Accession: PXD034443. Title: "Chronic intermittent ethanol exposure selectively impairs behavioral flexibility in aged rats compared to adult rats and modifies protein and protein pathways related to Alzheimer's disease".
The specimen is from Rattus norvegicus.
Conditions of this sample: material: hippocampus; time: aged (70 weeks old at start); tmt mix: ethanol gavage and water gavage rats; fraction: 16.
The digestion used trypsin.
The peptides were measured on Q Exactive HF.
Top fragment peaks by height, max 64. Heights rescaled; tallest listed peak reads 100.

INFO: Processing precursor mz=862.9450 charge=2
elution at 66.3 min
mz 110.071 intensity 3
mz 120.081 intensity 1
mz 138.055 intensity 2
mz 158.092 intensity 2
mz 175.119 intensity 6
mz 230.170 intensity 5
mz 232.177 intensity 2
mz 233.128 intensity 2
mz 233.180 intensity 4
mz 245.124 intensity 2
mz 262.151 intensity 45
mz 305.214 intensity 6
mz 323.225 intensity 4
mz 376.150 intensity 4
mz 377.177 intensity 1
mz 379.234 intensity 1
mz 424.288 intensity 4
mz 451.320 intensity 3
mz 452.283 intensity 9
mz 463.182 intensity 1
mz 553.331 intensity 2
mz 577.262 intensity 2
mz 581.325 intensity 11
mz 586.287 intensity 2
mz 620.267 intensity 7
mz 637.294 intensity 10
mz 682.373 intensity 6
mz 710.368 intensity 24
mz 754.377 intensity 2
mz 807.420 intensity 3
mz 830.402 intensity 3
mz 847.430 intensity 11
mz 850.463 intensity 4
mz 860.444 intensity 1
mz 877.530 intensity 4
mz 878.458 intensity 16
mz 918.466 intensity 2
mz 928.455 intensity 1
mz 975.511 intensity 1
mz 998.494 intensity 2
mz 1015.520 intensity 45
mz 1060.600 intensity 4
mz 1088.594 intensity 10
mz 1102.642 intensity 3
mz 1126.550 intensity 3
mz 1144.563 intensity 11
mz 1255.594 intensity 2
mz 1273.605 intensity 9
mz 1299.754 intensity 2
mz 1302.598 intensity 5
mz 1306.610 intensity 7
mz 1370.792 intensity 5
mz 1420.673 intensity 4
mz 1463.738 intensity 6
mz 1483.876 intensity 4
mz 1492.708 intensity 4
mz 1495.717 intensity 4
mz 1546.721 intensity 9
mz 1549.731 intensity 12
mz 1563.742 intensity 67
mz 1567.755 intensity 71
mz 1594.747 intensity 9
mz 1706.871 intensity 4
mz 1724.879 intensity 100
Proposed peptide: (tmtpro)-FEEPAPLPYDSR (very high, 99%)
Modified residues: a TMTpro tag on the N-terminus
Monoisotopic mass: 1723.8742 Da
Intensity explained: 61%
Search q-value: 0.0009
From protein: Tight junction protein ZO-1 (Tjp1, A0A0G2K2P5)
Organism: Rattus norvegicus
Order not shown by the fragments: P8-Y9
Fragment matches: immonium F = 120.081, y1-NH3 = 158.092, y1 = 175.119, y2-NH3 = 245.124, y2 = 262.151, intact tag = 305.214, PYD internal = 376.150, y3 = 377.177, PAPL internal = 379.234, a1 = 424.288, b1 = 452.283, PYDS internal = 463.182, a2 = 553.331, b2 = 581.325, PLPYD internal = 586.287, y5-NH3 = 620.267, y5 = 637.294, a3 = 682.373, b3 = 710.368, b4 = 807.420, y7-NH3 = 830.402, y7 = 847.430, a5 = 850.463, b5-H2O = 860.444, b5 = 878.458, y8 = 918.466, b6 = 975.511, y9-NH3 = 998.494, y9 = 1015.520, a7 = 1060.600, b7 = 1088.594, y10-H2O = 1126.550, y10 = 1144.563, y11-H2O = 1255.594, y11 = 1273.605, b10 = 1463.738, prec = 1724.879